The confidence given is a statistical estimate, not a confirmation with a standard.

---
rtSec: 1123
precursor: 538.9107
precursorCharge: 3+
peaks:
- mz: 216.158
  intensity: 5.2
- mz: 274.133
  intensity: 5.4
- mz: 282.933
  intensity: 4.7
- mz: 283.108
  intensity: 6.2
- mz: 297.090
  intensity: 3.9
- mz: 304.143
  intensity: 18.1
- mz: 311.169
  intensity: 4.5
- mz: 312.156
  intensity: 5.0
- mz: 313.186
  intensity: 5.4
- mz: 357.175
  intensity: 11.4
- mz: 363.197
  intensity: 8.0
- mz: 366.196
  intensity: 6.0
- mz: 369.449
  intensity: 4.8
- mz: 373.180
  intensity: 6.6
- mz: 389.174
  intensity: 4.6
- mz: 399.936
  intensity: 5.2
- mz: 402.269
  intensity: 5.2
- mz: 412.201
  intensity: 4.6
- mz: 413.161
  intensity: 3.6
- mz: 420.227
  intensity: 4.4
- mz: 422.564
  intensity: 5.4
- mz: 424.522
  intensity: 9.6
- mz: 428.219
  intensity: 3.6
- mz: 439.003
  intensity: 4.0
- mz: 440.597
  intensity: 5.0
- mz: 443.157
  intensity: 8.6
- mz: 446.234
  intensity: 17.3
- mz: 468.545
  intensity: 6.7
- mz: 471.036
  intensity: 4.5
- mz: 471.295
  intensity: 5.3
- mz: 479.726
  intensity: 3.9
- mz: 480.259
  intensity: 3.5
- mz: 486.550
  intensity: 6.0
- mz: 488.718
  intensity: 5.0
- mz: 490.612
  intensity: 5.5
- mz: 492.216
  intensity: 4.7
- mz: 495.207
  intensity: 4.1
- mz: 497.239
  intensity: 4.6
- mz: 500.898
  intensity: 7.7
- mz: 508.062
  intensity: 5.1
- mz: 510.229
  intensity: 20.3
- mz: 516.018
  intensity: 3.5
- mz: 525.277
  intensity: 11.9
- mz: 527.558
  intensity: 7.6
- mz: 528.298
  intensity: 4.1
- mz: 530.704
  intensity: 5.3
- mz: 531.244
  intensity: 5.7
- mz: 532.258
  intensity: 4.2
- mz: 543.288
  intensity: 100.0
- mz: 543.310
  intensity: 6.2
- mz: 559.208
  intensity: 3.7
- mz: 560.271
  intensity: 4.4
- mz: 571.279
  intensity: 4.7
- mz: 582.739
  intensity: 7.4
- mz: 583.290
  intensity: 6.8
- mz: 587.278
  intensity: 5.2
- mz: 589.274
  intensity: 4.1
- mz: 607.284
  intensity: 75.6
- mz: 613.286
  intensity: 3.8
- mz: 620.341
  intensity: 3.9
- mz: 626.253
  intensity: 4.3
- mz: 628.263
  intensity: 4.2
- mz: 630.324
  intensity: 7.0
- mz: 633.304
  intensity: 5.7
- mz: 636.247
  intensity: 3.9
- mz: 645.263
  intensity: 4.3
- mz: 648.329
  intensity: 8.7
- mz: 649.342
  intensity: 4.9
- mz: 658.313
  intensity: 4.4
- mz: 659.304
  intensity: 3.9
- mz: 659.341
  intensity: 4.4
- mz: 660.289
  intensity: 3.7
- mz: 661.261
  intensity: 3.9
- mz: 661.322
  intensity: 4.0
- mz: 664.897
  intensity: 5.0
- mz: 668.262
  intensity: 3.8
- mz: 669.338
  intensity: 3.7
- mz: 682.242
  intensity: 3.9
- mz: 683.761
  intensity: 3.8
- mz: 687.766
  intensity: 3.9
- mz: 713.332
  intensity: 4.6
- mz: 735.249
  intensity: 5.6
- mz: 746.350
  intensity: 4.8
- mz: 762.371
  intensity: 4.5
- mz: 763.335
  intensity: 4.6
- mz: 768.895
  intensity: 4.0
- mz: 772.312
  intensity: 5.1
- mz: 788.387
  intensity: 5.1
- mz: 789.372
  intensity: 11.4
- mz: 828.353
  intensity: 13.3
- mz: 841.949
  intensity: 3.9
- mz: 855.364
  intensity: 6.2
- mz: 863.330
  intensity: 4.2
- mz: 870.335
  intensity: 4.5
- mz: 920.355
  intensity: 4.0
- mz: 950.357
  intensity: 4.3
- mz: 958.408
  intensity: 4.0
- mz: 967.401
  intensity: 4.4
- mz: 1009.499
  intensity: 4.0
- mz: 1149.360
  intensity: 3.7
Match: YKQEVNMDPM(ox)STR
Confidence: almost certain
Modifications: oxidation on M10; Molecular formula: C66H107N19O24S2; Error: -4.6 ppm; Explained intensity: 42%; Cleavages seen: 6 of 12; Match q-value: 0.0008; Source protein: Complement C3 (LOC115177199, A0A674DTC4); Protein positions: 886-898; Residues whose order the peaks leave open: Y1-Q3, E4-V5, M7-D8, S11-R13
Peaks accounted for: y5++ (304.143) | int QEV (357.175) | y3 (363.197) | b6-NH3++ (373.180) | b3 (420.227) | y4-CH4SO (446.234) | y4-H2O (492.216) | y4 (510.229) | b4-H2O (531.244) | y5-CH4SO (543.288) | y5-H2O (589.274) | y5 (607.284) | b5-H2O (630.324) | b5 (648.329) | y6-CH4SO (658.313) | b6 (762.371) | y8-NH3 (950.357) | y8 (967.401)

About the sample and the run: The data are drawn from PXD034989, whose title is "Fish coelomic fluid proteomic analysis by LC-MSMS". The peptides come from proteins digested with trypsin. The experiment used timsTOF Pro as its mass spectrometer.